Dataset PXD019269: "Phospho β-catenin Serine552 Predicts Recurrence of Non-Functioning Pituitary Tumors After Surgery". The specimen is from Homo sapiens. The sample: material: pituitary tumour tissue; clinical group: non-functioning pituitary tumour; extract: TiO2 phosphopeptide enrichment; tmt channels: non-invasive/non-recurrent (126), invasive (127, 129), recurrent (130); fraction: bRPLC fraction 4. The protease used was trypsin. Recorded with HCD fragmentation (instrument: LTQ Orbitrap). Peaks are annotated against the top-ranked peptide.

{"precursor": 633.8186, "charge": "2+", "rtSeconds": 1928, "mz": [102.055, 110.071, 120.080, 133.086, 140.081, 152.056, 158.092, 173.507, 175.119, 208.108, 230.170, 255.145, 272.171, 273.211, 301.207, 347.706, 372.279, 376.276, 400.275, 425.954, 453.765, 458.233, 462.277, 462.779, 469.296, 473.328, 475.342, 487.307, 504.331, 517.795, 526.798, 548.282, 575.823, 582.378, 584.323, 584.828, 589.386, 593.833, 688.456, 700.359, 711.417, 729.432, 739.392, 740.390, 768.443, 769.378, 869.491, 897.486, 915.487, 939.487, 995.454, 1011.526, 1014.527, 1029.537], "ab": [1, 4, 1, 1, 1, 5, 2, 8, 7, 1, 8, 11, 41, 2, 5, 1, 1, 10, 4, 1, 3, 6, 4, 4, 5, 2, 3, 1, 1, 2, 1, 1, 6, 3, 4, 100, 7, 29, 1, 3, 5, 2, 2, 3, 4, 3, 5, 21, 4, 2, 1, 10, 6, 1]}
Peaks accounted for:
* 175.119 = y1 +R
* 272.171 = y2 +P
* 458.233 = y4 +GE
* 700.359 = y6 +LE
* 301.207 = b1 +[+229.1629]-A
* 400.275 = b2 +V
* 995.454 = b7
* 158.092 = y1-17
* 255.145 = y2-17
* 769.378 = y7-98
* 469.296 = b3-98
* 582.378 = b4-98
* 711.417 = b5-98
* 768.443 = b6-98
* 897.486 = b7-98
* 273.211 = a1
* 372.279 = a2
* 584.828 = precursor-98^2+
* 102.055 = Imm-E
* 230.170 = tag ion
Top candidate: [+229.1629]-AVS[+79.9663]LEGEPR
P(correct): 99%
PTMs: a TMT 6/10/11-plex tag on the N-terminus and phosphorylation on S3
Elemental formula: C48[13C]4H89N13[15N]O20P
Calculated mass: 1265.6220 Da
Precursor mass error: +0.5 ppm
Share of listed intensity explained: 63%
Cleavages seen: 6 of 8
From protein: Disks large homolog 2 (DLG2, Q15700)
Location: 412-420
Order not fixed by the main ion series: L4-E5, G6-E7